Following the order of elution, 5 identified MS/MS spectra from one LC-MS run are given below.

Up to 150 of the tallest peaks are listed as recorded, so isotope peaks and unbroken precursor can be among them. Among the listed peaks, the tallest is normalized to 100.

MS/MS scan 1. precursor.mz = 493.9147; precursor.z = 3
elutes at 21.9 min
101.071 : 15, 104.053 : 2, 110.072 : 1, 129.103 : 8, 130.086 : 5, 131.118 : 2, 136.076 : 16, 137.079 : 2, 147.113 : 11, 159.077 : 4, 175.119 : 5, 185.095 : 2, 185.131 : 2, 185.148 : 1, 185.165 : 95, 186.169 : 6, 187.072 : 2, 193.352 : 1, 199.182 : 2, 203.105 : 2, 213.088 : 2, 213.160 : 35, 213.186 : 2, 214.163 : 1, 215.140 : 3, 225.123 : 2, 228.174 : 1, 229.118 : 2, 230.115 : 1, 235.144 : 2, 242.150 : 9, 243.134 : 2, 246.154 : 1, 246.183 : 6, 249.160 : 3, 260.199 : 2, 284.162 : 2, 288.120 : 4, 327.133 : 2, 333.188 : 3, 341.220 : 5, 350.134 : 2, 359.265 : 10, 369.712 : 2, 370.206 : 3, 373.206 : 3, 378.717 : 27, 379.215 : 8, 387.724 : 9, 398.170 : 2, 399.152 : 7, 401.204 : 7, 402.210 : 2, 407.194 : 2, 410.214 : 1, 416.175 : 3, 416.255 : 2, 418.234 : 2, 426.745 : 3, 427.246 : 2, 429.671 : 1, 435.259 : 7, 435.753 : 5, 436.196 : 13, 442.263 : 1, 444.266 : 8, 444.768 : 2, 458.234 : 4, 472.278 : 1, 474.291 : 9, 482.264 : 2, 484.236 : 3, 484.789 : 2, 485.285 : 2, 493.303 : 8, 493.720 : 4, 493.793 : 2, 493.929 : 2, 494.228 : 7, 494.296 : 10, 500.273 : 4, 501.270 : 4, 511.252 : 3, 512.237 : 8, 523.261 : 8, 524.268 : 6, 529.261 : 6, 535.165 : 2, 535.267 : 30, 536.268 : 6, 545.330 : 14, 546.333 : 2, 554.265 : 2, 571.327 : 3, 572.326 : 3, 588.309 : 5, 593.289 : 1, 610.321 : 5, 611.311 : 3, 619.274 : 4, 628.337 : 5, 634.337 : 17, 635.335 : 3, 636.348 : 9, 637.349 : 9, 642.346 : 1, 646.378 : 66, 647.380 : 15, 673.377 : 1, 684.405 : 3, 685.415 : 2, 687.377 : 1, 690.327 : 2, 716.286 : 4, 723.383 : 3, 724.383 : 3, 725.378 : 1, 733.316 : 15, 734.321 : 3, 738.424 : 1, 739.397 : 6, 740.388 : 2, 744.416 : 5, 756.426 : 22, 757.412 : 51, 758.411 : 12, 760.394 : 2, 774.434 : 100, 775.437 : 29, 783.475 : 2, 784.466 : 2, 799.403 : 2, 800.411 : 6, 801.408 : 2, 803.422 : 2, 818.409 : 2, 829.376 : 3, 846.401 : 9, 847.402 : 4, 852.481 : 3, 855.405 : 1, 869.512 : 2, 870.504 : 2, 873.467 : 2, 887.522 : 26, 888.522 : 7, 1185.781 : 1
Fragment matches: y1 175.12; y3 333.19; y4 436.20; y5 535.27; y6 634.34; b3 407.19; b5 619.27; b6 733.32; b7 846.40; b6-NH3 716.29; b7-NH3 829.38; a7 818.41; Y immonium 136.08; Y immonium M+1 137.08; y5 M+1 536.27; y6 M+1 635.34; b6 M+1 734.32; b7 M+1 847.40
Candidate: KYDPDNIVVCGTR - 0.90
From protein: Cellulase (Celly_0269, F0RH66)
Residues: 215-227
Protein's organism: Cellulophaga lytica

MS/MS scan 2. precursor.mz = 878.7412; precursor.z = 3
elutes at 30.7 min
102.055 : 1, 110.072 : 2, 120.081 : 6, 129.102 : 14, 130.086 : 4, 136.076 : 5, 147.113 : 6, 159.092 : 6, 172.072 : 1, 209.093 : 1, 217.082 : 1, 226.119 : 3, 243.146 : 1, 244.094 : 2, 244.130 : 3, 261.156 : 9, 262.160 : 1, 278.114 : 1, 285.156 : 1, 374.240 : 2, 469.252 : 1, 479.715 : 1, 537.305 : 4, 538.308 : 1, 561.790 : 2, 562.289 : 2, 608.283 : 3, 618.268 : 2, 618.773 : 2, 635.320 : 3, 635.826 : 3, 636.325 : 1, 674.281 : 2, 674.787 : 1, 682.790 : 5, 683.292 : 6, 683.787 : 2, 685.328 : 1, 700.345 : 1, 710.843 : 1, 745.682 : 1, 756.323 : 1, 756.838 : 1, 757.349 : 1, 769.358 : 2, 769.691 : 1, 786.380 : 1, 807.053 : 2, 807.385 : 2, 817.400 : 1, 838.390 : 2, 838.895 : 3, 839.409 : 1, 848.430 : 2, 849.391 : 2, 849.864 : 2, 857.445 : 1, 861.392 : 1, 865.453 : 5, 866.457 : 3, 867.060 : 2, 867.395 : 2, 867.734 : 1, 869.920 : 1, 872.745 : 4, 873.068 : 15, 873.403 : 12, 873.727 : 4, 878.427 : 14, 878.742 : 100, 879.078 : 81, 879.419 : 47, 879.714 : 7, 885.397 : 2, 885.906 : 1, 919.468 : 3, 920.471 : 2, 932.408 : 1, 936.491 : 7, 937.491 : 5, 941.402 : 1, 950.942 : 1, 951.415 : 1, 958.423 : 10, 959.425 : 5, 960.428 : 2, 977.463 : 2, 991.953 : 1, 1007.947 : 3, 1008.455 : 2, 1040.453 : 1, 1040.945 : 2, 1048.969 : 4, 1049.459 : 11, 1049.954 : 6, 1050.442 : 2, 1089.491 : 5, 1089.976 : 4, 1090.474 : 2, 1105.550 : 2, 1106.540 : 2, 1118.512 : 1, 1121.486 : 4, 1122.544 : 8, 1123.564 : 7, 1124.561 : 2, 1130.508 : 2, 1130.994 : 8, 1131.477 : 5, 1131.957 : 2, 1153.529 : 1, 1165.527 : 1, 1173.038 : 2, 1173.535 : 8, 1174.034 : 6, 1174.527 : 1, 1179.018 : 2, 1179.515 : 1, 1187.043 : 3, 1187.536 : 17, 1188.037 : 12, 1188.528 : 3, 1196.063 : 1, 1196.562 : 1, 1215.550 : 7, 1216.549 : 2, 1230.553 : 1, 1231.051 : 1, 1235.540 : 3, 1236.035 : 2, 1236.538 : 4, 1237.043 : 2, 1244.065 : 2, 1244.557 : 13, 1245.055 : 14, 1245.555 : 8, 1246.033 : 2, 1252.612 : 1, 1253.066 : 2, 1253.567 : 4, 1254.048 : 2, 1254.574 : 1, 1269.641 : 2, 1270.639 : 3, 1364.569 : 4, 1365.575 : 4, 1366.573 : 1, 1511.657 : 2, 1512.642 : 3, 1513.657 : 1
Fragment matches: y1 147.11; y2 261.16; y3 374.24; y4 537.31; y7 865.45; y8 936.49; y9^2+ 561.79; y10 1269.64; y10^2+ 635.32; y13^2+ 838.39; b2 172.07; b3 285.16; b6 685.33; b7 786.38; b9 958.42; b9^2+ 479.72; b10 1121.49; b11 1235.54; b11^2+ 618.27; b12 1364.57; b12^2+ 682.79; b13 1511.66; b13^2+ 756.32; b18^2+ 1048.97; b20^2+ 1187.04; b21^2+ 1244.07; y1-H2O 129.10; y1-NH3 130.09; y2-H2O 243.15; y2-NH3 244.13; y7-NH3 848.43; y8-NH3 919.47; y9-NH3 1105.55; y10-NH3 1252.61; b7-NH3 769.36; b9-NH3 941.40; b12-NH3^2+ 674.28; b18-NH3^2+ 1040.45; E immonium 102.06; F immonium 120.08; Y immonium 136.08; W immonium 159.09; y2 M+1 262.16; y4 M+1 538.31; y9^2+ M+1 562.29; b11^2+ M+1 618.77; y10^2+ M+1 635.83; y10^2+ M+2 636.33; b12-NH3^2+ M+1 674.79; b12^2+ M+1 683.29; b12^2+ M+2 683.79; y13^2+ M+1 838.90; y7 M+1 866.46; y8-NH3 M+1 920.47; y8 M+1 937.49; b9 M+1 959.43; b9 M+2 960.43; b18-NH3^2+ M+1 1040.95; b20^2+ M+1 1187.54; b20^2+ M+2 1188.04; b20^2+ M+3 1188.53; b11 M+1 1236.54; b21^2+ M+1 1244.56; b21^2+ M+2 1245.06; b21^2+ M+3 1245.56; y10 M+1 1270.64; b12 M+1 1365.58; b12 M+2 1366.57
Candidate: NGLDRETGDYNEFWAGRDYLNK isolated at M+1 - 0.99
Bonds covered: 15 of 21
From protein: Xaa-Pro dipeptidyl-peptidase (Celly_2678, F0RAD2)
Residues: 298-319
Protein's organism: Cellulophaga lytica
Order not fixed by the main ion series: N1-G2, D4-E6, G8-D9, G16-D18

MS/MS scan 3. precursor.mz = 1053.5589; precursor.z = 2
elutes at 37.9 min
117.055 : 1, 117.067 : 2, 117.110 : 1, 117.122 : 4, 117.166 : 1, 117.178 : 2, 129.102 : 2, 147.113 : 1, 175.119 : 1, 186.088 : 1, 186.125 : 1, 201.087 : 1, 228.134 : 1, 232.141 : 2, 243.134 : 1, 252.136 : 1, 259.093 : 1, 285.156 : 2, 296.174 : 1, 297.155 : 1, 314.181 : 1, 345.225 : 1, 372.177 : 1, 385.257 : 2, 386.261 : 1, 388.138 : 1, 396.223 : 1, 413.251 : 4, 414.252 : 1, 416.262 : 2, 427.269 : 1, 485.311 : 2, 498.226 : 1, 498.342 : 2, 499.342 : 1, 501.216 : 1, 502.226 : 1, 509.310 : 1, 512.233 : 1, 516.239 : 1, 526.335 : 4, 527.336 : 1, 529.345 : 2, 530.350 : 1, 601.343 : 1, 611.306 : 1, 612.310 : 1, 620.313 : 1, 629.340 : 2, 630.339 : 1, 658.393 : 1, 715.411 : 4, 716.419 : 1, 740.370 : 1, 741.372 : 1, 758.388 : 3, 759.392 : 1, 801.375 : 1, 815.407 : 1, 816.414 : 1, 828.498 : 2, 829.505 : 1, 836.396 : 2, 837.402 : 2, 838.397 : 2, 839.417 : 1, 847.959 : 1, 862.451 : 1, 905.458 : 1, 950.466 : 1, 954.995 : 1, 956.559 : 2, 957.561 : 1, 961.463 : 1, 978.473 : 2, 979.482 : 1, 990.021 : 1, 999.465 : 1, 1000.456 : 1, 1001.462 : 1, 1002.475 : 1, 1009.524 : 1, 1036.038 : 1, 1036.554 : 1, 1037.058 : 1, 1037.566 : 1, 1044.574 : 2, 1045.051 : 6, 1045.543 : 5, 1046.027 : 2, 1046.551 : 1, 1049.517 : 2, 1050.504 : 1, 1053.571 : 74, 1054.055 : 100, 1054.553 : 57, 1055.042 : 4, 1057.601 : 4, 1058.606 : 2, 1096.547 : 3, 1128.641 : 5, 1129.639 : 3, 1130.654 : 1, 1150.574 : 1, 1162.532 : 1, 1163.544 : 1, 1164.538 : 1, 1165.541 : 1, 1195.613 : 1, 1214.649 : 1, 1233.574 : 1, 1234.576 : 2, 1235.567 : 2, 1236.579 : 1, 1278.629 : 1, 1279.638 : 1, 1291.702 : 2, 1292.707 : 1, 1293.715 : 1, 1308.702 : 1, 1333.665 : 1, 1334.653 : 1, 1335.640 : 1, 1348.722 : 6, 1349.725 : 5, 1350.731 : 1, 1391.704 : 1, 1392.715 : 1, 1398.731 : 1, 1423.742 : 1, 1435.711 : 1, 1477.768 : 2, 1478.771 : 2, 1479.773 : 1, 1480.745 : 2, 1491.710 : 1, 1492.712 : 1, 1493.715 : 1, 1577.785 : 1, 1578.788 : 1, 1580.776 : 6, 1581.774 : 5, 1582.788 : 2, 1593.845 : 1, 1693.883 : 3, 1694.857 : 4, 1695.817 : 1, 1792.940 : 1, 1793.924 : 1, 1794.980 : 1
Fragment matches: y1 175.12; y2 232.14; y3 345.23; y4 416.26; y5 529.35; y6 658.39; y7 715.41; y8 828.50; y9 956.56; y10 1057.60; y11 1128.64; y12 1291.70; y13 1348.72; y14 1477.77; y15 1580.78; y17 1792.94; b2 186.13; b3 314.18; b4 413.25; b5 526.34; b6 629.34; b7 758.39; b8 815.41; b9 978.47; b10 1049.52; b11 1150.57; b12 1278.63; b13 1391.70; b15 1577.79; b3-H2O 296.17; b3-NH3 297.16; b4-NH3 396.22; b5-NH3 509.31; b7-H2O 740.37; b7-NH3 741.37; a4 385.26; a5 498.34; parent-NH3^2+ 1045.05; int(GQ) 186.09; int(QV) 228.13; int(EL) 243.13; int(GQV) 285.16; a4 M+1 386.26; b4 M+1 414.25; a5 M+1 499.34; b5 M+1 527.34; y5 M+1 530.35; b6 M+1 630.34; y7 M+1 716.42; b7 M+1 759.39; b8 M+1 816.41; y8 M+1 829.51; y9 M+1 957.56; b9 M+1 979.48; y10 M+1 1058.61; y11 M+1 1129.64; b12 M+1 1279.64; y12 M+1 1292.71; y12 M+2 1293.72; y13 M+1 1349.73; y13 M+2 1350.73; b13 M+1 1392.72; y14 M+1 1478.77; y14 M+2 1479.77; b15 M+1 1578.79; y15 M+1 1581.77; y15 M+2 1582.79
Candidate: KGQVLCEGYATQLGELALGR - 0.90
From protein: DNA-directed RNA polymerase subunit beta (rpoB, F0RA30)
Residues: 743-762
Protein's organism: Cellulophaga lytica

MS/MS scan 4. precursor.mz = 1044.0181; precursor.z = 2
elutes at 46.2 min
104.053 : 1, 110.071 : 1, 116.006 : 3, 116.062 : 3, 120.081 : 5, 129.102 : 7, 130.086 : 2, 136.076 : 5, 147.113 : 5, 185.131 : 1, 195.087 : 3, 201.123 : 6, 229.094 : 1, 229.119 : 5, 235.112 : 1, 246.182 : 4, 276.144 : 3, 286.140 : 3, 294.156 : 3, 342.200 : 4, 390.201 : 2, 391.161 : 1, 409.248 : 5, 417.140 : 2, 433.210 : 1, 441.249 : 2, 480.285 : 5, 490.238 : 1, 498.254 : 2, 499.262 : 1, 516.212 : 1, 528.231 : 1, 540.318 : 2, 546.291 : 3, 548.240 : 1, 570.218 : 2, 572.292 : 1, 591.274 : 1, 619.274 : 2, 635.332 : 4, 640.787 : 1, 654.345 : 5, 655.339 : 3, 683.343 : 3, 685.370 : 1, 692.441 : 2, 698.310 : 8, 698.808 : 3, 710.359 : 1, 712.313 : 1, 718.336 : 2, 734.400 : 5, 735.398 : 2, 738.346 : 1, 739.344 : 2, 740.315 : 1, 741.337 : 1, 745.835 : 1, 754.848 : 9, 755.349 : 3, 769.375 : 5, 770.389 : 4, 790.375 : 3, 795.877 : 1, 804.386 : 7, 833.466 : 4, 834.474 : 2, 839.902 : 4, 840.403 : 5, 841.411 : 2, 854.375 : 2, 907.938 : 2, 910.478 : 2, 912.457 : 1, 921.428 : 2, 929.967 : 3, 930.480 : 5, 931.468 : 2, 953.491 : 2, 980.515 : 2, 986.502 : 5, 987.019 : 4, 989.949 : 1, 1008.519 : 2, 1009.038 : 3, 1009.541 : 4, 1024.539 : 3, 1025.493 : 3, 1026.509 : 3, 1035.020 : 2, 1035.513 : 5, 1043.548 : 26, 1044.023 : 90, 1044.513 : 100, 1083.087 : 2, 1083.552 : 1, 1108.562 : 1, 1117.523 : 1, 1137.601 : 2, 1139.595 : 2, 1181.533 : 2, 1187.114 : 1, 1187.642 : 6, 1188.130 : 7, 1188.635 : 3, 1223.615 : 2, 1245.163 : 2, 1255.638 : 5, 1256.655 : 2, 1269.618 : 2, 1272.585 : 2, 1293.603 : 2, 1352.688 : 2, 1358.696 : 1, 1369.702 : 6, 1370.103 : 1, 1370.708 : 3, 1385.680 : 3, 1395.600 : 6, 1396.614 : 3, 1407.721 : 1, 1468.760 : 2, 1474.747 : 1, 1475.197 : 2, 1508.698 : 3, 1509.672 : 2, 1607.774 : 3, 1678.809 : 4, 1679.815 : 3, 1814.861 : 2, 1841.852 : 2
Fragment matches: y1 147.11; y2 246.18; y3 409.25; y4 480.29; y6 692.44; y11 1255.64; y12 1369.70; y13 1468.76; y17^2+ 929.97; y18^2+ 986.50; b2 229.12; b3 286.14; b4 433.21; b5 548.24; b6 619.27; b7 718.34; b11 1181.53; b13 1395.60; b14 1508.70; b15 1607.77; b16 1678.81; b17 1841.85; y1-H2O 129.10; y1-NH3 130.09; y12-NH3 1352.69; a2 201.12; parent-H2O^2+ 1035.02; parent-NH3^2+ 1035.51; parent^2+ 1044.02; int(GFDA) 391.16; F immonium 120.08; Y immonium 136.08; y12 M+1 1370.71; b13 M+1 1396.61; b16 M+1 1679.82
Candidate: DLGFDAVNPTEVDLVAYVK and a sodium ion in place of a proton (+21.982 Da), position not fixed by the fragments - 0.90
From protein: L-threonine 3-dehydrogenase (Celly_0408, F0RIB7)
Residues: 202-220
Protein's organism: Cellulophaga lytica

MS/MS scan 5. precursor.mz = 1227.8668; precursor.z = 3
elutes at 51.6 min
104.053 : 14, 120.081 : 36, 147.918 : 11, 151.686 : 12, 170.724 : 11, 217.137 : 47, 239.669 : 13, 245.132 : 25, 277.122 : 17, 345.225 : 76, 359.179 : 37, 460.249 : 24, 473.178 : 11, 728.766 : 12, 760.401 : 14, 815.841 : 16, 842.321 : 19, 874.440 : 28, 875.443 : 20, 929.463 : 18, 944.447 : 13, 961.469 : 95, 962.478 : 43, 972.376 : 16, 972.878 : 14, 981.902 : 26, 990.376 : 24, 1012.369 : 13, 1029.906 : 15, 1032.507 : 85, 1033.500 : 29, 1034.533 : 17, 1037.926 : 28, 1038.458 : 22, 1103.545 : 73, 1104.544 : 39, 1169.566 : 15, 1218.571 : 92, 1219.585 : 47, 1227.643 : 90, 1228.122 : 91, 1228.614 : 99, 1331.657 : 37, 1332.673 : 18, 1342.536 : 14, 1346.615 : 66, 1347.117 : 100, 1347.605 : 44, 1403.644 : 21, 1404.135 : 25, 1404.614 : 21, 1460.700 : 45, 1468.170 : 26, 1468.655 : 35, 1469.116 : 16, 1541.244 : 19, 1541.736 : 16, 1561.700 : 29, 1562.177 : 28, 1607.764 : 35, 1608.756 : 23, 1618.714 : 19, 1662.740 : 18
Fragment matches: y3 345.23; y4 460.25; y7 760.40; y8 874.44; y9 961.47; y10 1032.51; y11 1103.55; y12 1218.57; y13 1331.66; y14 1460.70; y15 1607.76; y24^2+ 1346.62; y25^2+ 1403.64; y26^2+ 1468.17; y29^2+ 1618.71; b2 245.13; b3 359.18; b9 990.38; y9-NH3 944.45; b9-H2O 972.38; a2 217.14; M immonium 104.05; F immonium 120.08; y8 M+1 875.44; y9 M+1 962.48; y11 M+1 1104.54; y12 M+1 1219.59; y24^2+ M+1 1347.12; y25^2+ M+1 1404.14; y15 M+1 1608.76
Candidate: MINSDGEENPEEDFAFNIFELDAASNNSVDGIR with a sodium ion in place of a proton (+21.982 Da) (unlocalised) - 0.90
From protein: DNA polymerase III subunit gamma/tau (dnaX, F0RIP5)
Residues: 62-94
Protein's organism: Cellulophaga lytica

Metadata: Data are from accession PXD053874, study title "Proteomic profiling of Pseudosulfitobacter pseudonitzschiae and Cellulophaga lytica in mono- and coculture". Species in the dataset: Cellulophaga lytica and Pseudosulfitobacter pseudonitzschiae. Sample details: material: cells from agar colonies; medium: RMAR agar (1.2% agar). Proteolysis was carried out with trypsin. The peptide ions were fragmented by HCD; the mass spectrometer was Orbitrap Exploris 480.